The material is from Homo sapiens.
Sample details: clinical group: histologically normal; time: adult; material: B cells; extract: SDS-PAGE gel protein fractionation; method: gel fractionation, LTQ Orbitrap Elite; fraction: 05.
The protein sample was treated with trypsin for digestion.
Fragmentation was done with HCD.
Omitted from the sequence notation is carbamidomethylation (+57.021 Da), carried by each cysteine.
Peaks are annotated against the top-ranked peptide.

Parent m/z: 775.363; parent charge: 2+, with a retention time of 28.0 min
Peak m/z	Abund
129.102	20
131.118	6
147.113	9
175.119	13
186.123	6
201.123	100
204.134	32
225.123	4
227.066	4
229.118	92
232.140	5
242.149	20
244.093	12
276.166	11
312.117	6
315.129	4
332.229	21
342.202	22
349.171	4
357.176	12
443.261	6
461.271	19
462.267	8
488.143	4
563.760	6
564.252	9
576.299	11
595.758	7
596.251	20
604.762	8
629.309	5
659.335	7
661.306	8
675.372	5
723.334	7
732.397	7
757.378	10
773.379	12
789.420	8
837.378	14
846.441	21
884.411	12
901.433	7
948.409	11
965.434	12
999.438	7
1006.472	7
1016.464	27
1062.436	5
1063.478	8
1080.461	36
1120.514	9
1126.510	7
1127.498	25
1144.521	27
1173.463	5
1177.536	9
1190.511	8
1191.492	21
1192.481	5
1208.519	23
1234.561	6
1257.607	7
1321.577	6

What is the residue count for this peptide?
Residues: 13.

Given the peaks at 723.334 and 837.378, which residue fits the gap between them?
That is a gap of 114.044, so it matches asparagine (N) (residue mass 114.043).

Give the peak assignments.
147.113 [y1 +K] | 204.134 [y2 +G] | 332.229 [y3 +K] | 461.271 [y4 +E] | 576.299 [y5 +D] | 723.334 [y6 +M[Oxidation]] | 837.378 [y7 +N] | 965.434 [y8 +Q] | 1080.461 [y9 +D] | 1208.519 [y10 +Q] | 604.762 [y10²⁺] | 661.306 [y11²⁺ +I] | 229.118 [b2 +DL] | 342.202 [b3 +I] | 129.102 [y1-H2O] | 186.123 [y2-H2O] | 443.261 [y4-H2O] | 659.335 [y6-CH4SO] | 773.379 [y7-CH4SO] | 901.433 [y8-CH4SO] | 948.409 [y8-NH3] | 1016.464 [y9-CH4SO] | 1144.521 [y10-CH4SO] | 1190.511 [y10-H2O] | 1191.492 [y10-NH3] | 595.758 [y10-H2O²⁺] | 596.251 [y10-NH3²⁺] | 1257.607 [y11-CH4SO] | 629.309 [y11-CH4SO²⁺] | 201.123 [a2] | 242.149 [internal IQ] | 244.093 [internal QD] | 357.176 [internal IQD]

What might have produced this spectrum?
DLIQDQNM[Oxidation]DEKGK (prob. 0.99)